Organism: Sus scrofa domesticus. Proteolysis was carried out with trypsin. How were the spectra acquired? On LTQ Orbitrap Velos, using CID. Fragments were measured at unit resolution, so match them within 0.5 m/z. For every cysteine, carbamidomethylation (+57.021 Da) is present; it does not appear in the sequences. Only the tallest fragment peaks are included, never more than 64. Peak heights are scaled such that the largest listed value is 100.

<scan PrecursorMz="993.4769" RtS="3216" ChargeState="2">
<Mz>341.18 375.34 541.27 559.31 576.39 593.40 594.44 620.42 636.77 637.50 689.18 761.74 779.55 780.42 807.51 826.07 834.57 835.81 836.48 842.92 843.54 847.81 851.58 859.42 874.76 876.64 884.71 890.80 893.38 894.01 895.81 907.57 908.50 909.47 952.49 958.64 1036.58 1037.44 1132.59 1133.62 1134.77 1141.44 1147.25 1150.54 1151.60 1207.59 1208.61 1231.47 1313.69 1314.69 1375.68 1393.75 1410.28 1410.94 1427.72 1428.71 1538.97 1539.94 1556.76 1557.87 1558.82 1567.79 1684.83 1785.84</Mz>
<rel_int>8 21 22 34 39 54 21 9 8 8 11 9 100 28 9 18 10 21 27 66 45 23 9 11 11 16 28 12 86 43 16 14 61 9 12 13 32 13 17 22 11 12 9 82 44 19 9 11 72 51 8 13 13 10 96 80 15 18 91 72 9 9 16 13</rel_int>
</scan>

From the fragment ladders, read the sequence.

The 2+ precursor ion, m/z 993.4769, has neutral mass 1984.939 Da.

We read the y series from the C-terminus, starting from water plus a proton (19.018):
y(n) 375.34: +356.32 = residues not identified by this step
y(n) 593.40: +218.06 = tentatively A + F, or A + M(+15.99), or M + S, order unknown
y(n) 779.55: +186.15 = W
y(n) 908.50: +128.95 = E
y(n) 1036.58: +128.08 = K/Q
y(n) 1150.54: +113.96 = N
y(n) 1313.69: +163.15 = Y
y(n) 1427.72: +114.03 = N
y(n) 1556.76: +129.04 = E
y(n) 1684.83: +128.07 = K/Q
y(n) 1785.84: +101.01 = T
Interval from the last y ion to the full peptide (MH+): 200.11 = tentatively A + E, or L/I + S, or T + V, order unknown

Series: b; read from: N-terminus; start: a proton (1.007):
b(n) 559.31: +558.30 = residues not identified by this step
b(n) 836.48: +277.17 = tentatively N + Y, order unknown
b(n) 1207.59: +371.11 = residues not identified by this step
b(n) 1393.75: +186.16 = W

Putting the steps together: {200.11}T(K/Q)ENYN(K/Q)EW{218.06}{356.32}. This is not a full sequence.

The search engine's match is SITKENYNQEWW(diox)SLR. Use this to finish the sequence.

200.11: SI, 200.116 by calculation
218.06: W(diox), 218.069 by calculation
356.32: SLR, 356.217 by calculation
The whole peptide comes to 1984.928 Da, against 1984.939 measured.

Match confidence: 0.90
Fragment matches: 375.34 (y3), 559.31 (b5), 593.40 (y4), 594.44 (y4 iso1), 779.55 (y5), 780.42 (y5 iso1), 836.48 (b7), 842.92 (y12++), 893.38 (y13++), 908.50 (y6), 909.47 (y6 iso1), 1036.58 (y7), 1037.44 (y7 iso1), 1132.59 (y8-H2O), 1133.62 (y8-NH3), 1134.77 (y8-NH3 iso1), 1150.54 (y8), 1151.60 (y8 iso1), 1207.59 (b10), 1208.61 (b10 iso1), 1313.69 (y9), 1314.69 (y9 iso1), 1375.68 (b11-H2O), 1393.75 (b11), 1427.72 (y10), 1428.71 (y10 iso1), 1556.76 (y11), 1557.87 (y11 iso1), 1684.83 (y12), 1785.84 (y13)